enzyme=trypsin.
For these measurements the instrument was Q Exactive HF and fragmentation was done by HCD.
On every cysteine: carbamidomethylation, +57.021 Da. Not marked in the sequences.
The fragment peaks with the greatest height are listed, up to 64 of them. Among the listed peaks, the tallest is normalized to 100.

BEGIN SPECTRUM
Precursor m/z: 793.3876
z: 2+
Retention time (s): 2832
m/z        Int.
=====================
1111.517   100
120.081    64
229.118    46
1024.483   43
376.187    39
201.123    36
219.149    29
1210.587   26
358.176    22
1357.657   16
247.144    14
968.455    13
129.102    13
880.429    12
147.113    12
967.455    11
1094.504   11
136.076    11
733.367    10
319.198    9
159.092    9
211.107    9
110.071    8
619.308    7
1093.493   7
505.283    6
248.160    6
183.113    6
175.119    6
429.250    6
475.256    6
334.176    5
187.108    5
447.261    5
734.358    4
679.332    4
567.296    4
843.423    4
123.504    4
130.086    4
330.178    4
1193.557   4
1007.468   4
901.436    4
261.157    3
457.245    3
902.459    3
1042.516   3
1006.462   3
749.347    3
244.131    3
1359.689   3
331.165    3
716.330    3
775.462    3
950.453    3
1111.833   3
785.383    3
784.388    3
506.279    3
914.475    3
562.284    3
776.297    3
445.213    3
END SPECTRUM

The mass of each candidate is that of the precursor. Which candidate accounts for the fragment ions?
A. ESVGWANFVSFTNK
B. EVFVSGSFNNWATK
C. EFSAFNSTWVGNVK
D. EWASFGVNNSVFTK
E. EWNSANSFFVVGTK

Answer: B
For the b and y ions, the match counts are 2 for A, 17 for B, 1 for C, 2 for D and 2 for E.

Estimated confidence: 0.99
Identified fragments: 1111.517 = y10+, 120.081 = imm(F), 229.118 = b2+, 1024.483 = y9+, 376.187 = b3+, 201.123 = a2+, 219.149 = int(VF-CO), 1210.587 = y11+, 358.176 = b3-H2O+, 1357.657 = y12+, 247.144 = int(VF), 968.455 = b9+ iso1, 129.102 = y1-H2O+, 880.429 = y7+, 147.113 = y1+, 967.455 = b9+, 1094.504 = y10-NH3+, 733.367 = y6+, 319.198 = y3+, 159.092 = imm(W), 211.107 = b2-H2O+, 619.308 = b6+, 1093.493 = y10-H2O+, 505.283 = y4+, 248.160 = y2+, 475.256 = b4+, 334.176 = int(FVS), 187.108 = int(VS), 447.261 = a4+, 679.332 = y12++, 130.086 = y1-NH3+, 1193.557 = y11-NH3+, 1007.468 = y9-NH3+, 457.245 = b4-H2O+, 1006.462 = y9-H2O+, 244.131 = int(VSG), 716.330 = y6-NH3+, 784.388 = p-H2O++, 562.284 = b5+